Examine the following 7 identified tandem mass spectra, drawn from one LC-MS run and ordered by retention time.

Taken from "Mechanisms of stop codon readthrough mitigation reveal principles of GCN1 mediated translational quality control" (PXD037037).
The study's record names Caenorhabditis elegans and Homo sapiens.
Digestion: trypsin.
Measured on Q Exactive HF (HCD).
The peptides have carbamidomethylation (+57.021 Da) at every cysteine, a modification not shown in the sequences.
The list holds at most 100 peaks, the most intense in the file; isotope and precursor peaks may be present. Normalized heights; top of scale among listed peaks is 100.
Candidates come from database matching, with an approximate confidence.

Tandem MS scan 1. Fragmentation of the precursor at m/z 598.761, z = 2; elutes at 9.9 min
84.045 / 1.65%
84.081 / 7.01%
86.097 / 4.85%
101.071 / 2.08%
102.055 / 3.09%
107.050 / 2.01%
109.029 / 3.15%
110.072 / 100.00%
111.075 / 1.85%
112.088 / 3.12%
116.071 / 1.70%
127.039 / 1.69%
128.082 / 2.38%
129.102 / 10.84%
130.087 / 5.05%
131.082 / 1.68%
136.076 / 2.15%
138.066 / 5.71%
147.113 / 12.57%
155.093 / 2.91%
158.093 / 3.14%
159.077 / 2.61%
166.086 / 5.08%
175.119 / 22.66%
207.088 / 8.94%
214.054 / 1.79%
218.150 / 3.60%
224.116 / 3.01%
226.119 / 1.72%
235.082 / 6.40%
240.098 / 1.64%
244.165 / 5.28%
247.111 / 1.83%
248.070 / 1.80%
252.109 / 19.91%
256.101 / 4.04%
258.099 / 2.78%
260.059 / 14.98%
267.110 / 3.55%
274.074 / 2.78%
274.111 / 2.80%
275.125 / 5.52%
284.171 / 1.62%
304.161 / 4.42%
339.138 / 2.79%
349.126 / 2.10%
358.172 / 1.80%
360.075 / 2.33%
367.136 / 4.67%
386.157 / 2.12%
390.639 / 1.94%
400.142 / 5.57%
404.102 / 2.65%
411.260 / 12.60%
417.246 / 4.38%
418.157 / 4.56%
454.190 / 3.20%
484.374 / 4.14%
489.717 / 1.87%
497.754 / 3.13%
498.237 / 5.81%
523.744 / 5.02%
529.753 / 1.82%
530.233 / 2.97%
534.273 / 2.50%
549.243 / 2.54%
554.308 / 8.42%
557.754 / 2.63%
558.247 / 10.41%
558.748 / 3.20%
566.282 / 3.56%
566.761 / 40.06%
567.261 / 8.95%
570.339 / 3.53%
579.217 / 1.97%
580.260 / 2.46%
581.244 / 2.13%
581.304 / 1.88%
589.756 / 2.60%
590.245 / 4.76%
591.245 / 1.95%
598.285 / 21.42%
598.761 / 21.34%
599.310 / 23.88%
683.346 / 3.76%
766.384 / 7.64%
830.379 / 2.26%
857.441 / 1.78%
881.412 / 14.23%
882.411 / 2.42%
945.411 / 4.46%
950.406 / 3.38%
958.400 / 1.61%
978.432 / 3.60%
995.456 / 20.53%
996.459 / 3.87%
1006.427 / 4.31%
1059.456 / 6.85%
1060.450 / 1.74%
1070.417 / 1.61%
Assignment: HNDM[Oxidation]EHLER 99%
PTMs: oxidation on M4; Monoisotopic mass: 1195.5040 Da; Bonds covered: 8 of 8; Taxon: Caenorhabditis elegans
Fragment matches:
110.072,H immonium
566.761,p-CH4SO++
175.119,y1
598.761,p++
995.456,y8-CH4SO
252.109,b2
881.412,y7-CH4SO
567.261,p-CH4SO++ iso1
554.308,y4
766.384,y6-CH4SO
1059.456,y8
235.082,b2-NH3
86.097,L/I immonium
590.245,p-NH3++
367.136,b3
945.411,y7
304.161,y2
417.246,y3
996.459,y8-CH4SO iso1
683.346,y5
158.093,y1-NH3
112.088,R-NH3 immonium
102.055,E immonium
224.116,a2
530.233,y8++
339.138,a3
589.756,p-H2O++
882.411,y7-CH4SO iso1
830.379,y6
349.126,b3-H2O
579.217,b5-CH4SO
390.639,b6++
111.075,H immonium iso1
1060.450,y8 iso1
84.045,E-H2O immonium
958.400,b8-CH4SO

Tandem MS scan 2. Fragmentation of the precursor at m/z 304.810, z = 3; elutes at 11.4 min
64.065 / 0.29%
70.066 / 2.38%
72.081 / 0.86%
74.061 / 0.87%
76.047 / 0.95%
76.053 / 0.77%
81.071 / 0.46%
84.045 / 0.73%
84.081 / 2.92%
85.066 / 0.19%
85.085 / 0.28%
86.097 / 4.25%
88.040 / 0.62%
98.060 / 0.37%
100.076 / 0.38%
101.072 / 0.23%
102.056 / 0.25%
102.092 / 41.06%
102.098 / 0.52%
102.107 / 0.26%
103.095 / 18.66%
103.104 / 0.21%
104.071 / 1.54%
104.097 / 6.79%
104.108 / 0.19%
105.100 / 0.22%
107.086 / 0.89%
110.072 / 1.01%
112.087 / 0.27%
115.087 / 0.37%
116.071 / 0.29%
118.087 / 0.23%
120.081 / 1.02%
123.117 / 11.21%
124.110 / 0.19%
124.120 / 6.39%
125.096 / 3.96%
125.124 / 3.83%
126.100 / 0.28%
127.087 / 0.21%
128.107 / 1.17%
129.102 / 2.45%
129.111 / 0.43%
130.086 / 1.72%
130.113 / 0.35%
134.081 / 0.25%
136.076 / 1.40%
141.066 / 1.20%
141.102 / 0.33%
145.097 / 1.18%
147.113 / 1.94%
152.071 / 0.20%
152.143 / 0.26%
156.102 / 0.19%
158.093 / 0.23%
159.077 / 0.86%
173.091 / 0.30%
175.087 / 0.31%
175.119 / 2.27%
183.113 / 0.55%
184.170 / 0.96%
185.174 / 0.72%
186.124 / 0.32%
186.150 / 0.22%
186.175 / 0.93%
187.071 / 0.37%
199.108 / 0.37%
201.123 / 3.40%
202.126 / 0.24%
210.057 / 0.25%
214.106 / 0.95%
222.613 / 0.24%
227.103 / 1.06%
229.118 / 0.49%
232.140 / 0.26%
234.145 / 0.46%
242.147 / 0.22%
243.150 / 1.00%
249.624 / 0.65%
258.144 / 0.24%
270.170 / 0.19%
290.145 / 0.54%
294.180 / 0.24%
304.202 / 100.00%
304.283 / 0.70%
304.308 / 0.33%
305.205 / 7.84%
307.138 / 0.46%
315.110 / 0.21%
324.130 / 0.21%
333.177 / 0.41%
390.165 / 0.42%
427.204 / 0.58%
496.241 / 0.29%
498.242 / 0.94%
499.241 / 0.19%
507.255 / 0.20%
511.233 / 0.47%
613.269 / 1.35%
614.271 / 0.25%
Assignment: ADLDAHDR 90%
PTMs: none; Monoisotopic mass: 911.4097 Da; Bonds covered: 6 of 7; Taxon: Caenorhabditis elegans
Fragment matches:
86.097,L/I immonium
175.119,y1
613.269,y5
110.072,H immonium
214.106,y3++
498.242,y4
159.077,a2
249.624,y4++
88.040,D immonium
427.204,y3
290.145,y2
307.138,y5++
187.071,b2
112.087,R-NH3 immonium
614.271,y5 iso1
158.093,y1-NH3
499.241,y4 iso1

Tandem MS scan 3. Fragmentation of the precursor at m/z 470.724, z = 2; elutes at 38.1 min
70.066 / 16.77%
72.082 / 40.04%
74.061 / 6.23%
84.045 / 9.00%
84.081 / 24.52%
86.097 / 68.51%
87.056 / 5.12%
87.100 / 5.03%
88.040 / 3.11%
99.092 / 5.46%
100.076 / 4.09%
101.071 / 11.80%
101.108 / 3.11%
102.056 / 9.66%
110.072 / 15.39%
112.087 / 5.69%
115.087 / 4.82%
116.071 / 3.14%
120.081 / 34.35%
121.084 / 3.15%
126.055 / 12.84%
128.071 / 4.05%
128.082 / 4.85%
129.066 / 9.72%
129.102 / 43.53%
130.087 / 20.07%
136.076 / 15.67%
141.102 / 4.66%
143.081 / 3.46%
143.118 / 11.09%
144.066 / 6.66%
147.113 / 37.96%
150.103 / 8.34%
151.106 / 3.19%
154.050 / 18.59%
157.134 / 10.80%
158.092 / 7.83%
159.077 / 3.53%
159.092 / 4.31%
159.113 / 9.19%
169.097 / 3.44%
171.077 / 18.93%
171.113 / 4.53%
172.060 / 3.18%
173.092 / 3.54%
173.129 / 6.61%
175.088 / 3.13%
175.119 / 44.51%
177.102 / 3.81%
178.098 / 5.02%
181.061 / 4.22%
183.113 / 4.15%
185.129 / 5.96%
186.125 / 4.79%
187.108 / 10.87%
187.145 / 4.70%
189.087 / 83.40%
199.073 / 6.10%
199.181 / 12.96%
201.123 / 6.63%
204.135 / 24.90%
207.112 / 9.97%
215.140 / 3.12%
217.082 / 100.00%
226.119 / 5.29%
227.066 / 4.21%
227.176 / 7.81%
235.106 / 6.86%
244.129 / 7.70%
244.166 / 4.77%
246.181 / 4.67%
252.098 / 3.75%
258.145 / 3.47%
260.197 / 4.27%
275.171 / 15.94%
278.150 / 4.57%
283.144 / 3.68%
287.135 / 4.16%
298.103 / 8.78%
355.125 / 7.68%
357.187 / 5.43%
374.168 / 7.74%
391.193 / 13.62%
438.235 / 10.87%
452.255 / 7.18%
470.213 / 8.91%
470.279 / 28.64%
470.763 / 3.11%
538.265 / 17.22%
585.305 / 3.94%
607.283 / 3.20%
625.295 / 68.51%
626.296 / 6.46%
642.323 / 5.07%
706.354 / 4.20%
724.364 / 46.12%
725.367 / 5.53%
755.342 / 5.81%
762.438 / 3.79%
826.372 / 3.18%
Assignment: SEVSFSER 99%
PTMs: none; Monoisotopic mass: 939.4298 Da; Bonds covered: 5 of 7; Taxon: Caenorhabditis elegans
Fragment matches:
217.082,b2
189.087,a2
625.295,y5
724.364,y6
175.119,y1
72.082,V immonium
120.081,F immonium
538.265,y4
391.193,y3
102.056,E immonium
84.045,E-H2O immonium
158.092,y1-NH3
374.168,y3-NH3
626.296,y5 iso1
199.073,b2-H2O
112.087,R-NH3 immonium
725.367,y6 iso1
706.354,y6-H2O
287.135,y2-NH3
607.283,y5-H2O
121.084,F immonium iso1

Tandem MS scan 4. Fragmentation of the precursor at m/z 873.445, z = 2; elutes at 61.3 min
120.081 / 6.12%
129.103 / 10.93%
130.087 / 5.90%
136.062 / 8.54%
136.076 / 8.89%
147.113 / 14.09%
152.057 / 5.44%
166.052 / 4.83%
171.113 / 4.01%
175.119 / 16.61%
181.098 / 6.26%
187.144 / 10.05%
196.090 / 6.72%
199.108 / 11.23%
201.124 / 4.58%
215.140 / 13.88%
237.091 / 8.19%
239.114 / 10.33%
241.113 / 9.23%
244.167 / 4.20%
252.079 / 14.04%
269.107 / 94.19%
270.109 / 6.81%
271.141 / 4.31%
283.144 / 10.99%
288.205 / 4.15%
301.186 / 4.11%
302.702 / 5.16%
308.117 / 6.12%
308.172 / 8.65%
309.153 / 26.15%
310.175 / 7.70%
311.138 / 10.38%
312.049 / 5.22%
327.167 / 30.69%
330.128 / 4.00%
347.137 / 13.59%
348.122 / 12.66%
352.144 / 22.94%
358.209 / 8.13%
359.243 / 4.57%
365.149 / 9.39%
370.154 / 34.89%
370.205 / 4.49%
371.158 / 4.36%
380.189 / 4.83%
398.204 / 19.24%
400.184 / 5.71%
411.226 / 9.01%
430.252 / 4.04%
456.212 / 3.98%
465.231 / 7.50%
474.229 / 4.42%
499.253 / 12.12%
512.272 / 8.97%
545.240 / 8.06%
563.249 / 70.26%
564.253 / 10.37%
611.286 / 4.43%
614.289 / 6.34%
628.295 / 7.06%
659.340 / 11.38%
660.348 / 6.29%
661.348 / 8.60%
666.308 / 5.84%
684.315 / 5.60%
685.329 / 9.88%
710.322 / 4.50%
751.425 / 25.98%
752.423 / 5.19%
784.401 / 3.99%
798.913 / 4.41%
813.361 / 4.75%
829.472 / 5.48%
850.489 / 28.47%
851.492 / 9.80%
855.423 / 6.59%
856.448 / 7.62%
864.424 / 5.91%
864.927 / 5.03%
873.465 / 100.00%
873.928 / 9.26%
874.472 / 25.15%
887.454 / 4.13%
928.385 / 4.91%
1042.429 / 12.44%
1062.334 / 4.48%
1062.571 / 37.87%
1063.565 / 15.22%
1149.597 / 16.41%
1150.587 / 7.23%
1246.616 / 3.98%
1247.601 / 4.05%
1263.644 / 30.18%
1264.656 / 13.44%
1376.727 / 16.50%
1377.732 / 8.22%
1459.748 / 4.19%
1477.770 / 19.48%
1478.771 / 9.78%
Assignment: MHTINSPDVPSAHAIR 99%
PTMs: none; Monoisotopic mass: 1744.8679 Da; Bonds covered: 10 of 15; Taxon: Caenorhabditis elegans
Fragment matches:
269.107,b2
1062.571,y10
370.154,b3
1263.644,y12
850.489,y8
751.425,y7
352.144,b3-H2O
1477.770,y14
175.119,y1
1376.727,y13
1149.597,y11
1063.565,y10 iso1
1264.656,y12 iso1
851.492,y8 iso1
1478.771,y14 iso1
241.113,a2
1377.732,y13 iso1
465.231,b4-H2O
270.109,b2 iso1
666.308,b6-H2O
684.315,b6
752.423,y7 iso1
359.243,y3
798.913,y15-H2O++
371.158,b3 iso1
1459.748,y14-H2O
288.205,y2
1246.616,y12-NH3

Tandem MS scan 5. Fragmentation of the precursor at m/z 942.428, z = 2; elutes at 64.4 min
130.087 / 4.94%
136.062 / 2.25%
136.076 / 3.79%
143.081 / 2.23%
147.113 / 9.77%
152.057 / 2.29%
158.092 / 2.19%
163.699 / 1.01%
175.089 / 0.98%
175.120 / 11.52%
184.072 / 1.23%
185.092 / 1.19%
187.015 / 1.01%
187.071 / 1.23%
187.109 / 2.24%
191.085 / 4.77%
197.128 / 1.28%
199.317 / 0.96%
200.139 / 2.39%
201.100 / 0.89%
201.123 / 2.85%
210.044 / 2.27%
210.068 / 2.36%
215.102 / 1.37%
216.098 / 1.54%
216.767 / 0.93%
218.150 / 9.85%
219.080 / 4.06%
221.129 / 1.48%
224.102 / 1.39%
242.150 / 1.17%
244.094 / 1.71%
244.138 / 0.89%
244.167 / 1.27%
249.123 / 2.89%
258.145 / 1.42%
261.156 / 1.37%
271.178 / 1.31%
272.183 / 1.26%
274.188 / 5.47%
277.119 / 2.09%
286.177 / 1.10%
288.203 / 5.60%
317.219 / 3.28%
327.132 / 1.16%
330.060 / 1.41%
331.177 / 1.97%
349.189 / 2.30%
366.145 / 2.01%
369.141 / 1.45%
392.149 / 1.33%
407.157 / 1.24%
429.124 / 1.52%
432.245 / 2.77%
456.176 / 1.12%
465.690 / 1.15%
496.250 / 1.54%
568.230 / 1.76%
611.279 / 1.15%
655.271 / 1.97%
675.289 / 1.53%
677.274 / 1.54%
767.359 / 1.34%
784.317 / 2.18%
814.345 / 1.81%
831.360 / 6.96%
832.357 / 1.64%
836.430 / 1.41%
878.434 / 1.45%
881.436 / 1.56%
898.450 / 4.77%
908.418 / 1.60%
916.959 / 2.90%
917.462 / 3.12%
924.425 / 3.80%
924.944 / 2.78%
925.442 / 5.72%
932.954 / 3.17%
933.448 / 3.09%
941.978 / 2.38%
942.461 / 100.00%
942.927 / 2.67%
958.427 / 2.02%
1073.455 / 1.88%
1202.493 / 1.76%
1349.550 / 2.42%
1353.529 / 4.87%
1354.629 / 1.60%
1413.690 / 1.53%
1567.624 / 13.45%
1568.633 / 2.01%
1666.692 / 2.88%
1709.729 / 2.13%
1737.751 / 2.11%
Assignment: SMFEDNSREQEVDVAK 90%
PTMs: none; Monoisotopic mass: 1882.8367 Da; Bonds covered: 7 of 15; Taxon: Caenorhabditis elegans
Fragment matches:
1567.624,b13
218.150,y2
147.113,y1
130.087,y1-NH3
1353.529,b11
191.085,a2
219.080,b2
317.219,y3
1666.692,b14
201.123,y2-NH3
432.245,y4
200.139,y2-H2O
784.317,b13++
1737.751,b15
366.145,b3
1568.633,b13 iso1
677.274,b11++

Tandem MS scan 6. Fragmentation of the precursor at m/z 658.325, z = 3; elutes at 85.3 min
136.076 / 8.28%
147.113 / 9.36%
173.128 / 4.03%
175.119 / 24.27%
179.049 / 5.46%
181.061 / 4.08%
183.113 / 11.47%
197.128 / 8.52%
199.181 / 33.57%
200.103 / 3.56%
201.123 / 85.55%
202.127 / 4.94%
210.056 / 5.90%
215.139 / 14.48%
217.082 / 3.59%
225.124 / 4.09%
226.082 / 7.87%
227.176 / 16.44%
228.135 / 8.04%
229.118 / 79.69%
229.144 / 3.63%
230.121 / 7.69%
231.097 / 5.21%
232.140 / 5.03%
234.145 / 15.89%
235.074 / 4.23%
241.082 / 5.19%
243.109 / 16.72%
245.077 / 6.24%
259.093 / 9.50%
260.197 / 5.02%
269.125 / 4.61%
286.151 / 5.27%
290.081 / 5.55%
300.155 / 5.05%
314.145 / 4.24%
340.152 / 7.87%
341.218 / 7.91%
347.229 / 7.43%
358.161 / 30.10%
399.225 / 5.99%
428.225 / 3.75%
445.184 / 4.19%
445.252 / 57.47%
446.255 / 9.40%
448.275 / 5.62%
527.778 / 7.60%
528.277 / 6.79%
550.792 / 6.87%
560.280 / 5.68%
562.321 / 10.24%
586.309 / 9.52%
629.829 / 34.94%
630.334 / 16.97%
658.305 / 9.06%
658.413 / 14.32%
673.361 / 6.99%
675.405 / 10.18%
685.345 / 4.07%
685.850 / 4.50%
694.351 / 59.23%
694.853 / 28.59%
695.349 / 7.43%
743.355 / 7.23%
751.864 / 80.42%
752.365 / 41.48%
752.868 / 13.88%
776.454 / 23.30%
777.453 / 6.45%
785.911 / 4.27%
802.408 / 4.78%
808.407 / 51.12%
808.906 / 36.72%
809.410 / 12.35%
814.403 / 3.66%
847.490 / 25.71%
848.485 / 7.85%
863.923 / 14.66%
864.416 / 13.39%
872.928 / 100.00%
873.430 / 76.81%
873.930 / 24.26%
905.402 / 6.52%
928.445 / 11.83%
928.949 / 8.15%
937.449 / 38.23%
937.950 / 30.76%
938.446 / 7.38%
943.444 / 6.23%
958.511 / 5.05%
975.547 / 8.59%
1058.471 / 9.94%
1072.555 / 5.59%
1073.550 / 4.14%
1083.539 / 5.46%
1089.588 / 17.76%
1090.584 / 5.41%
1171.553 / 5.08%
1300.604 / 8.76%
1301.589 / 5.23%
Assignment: VEEIDESAARAELDAAQR 99%
PTMs: none; Monoisotopic mass: 1971.9498 Da; Bonds covered: 13 of 17; Taxon: Caenorhabditis elegans
Fragment matches:
872.928,y16++
201.123,a2
751.864,y14++
229.118,b2
873.430,y16++ iso1
694.351,y13++
445.252,y4
808.407,y15++
752.365,y14++ iso1
937.449,y17++
808.906,y15++ iso1
629.829,y12++
937.950,y17++ iso1
358.161,b3
694.853,y13++ iso1
175.119,y1
873.930,y16++ iso2
630.334,y12++ iso1
863.923,y16-H2O++
752.868,y14++ iso2
809.410,y15++ iso2
928.445,y17-H2O++
586.309,y11++
259.093,internal EE
446.255,y4 iso1
1300.604,b12
928.949,y17-H2O++ iso1
340.152,b3-H2O
230.121,b2 iso1
695.349,y13++ iso2
938.446,y17++ iso2
743.355,y14-NH3++
673.361,y6
550.792,y10++
245.077,internal DE
560.280,y5
286.151,y2-NH3
231.097,internal EE-CO
241.082,internal EE-H2O
1171.553,b11
300.155,internal LDA
202.127,a2 iso1
802.408,y7
685.850,y13-H2O++ iso1
685.345,y13-H2O++
428.225,y4-NH3
217.082,internal ES
200.103,internal AQ

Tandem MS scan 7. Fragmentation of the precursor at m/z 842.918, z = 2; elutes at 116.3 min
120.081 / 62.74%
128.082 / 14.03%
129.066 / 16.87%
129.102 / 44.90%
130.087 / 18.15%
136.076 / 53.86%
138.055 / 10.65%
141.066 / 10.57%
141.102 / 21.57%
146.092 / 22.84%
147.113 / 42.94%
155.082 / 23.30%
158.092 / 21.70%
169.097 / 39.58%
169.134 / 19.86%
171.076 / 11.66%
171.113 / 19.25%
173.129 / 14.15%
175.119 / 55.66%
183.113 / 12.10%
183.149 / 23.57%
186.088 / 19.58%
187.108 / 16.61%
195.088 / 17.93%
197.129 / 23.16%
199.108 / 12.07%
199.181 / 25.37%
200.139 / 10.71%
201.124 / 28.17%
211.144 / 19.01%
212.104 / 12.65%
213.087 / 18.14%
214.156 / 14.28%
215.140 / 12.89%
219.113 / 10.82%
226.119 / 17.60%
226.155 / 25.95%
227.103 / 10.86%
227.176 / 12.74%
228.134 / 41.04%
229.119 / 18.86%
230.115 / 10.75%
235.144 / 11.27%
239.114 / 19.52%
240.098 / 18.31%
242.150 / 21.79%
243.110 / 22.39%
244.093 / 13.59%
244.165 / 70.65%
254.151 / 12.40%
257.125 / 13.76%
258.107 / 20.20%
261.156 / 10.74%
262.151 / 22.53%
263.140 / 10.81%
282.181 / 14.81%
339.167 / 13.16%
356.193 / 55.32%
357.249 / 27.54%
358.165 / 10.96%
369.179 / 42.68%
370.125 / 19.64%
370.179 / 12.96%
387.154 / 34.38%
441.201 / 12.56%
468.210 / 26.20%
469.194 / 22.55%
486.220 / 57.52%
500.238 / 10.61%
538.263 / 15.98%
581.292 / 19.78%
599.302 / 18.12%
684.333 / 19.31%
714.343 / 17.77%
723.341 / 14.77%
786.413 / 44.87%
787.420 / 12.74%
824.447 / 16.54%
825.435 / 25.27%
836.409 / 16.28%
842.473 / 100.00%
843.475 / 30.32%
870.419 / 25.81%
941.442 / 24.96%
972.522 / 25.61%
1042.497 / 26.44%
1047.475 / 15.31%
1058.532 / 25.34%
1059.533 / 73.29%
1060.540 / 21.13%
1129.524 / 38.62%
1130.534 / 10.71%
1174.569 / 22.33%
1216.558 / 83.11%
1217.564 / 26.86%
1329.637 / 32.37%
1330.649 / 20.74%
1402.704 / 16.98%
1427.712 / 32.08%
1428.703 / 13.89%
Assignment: INQLSSTAFNAFESR 99%
PTMs: none; Monoisotopic mass: 1683.8216 Da; Bonds covered: 11 of 14; Taxon: Caenorhabditis elegans
Fragment matches:
1216.558,y11
120.081,F immonium
175.119,y1
356.193,b3
228.134,b2
1129.524,y10
1329.637,y12
1217.564,y11 iso1
1042.497,y9
870.419,y7
1058.532,b10-H2O
941.442,y8
262.151,y2
158.092,y1-NH3
1330.649,y12 iso1
538.263,y4
723.341,y6
339.167,b3-NH3
200.139,a2
1130.534,y10 iso1